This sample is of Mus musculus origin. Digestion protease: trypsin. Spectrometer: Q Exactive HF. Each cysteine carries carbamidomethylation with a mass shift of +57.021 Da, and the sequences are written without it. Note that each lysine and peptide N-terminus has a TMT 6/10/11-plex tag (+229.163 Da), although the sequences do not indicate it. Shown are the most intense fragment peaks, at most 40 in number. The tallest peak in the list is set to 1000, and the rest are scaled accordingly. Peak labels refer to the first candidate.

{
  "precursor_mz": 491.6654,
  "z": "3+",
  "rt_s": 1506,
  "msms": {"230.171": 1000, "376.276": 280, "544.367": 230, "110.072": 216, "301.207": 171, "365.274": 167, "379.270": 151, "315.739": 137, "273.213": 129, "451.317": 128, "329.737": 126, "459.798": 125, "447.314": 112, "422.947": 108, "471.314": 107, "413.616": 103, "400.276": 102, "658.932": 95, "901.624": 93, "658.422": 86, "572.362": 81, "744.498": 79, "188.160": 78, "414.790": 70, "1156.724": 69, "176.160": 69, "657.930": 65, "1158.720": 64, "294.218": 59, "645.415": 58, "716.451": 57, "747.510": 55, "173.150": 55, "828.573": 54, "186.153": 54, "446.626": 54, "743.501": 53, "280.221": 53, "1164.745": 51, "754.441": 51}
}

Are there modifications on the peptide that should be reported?
No modification to report.

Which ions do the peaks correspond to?
y1+ (376.276), y2+ (447.314), y3+ (544.367), y4+ (645.415), y5+ (716.451), b1++ (294.218), b2++ (329.737), b3++ (379.270), b4+ (828.573), b4++ (414.790), whole tag (230.171)

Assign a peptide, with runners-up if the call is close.
KAVATPAK
Certainty: high
Other contenders: -

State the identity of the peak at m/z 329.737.
You are looking at b2++ at m/z 329.737, which corresponds to the first 2 residues (KA), charge 2+.

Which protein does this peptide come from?
Nucleolin (Ncl, P09405), residues 88 to 95.

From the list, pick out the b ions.
b1, b2, b3 and b4.

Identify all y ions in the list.
y1, y2, y3, y4 and y5.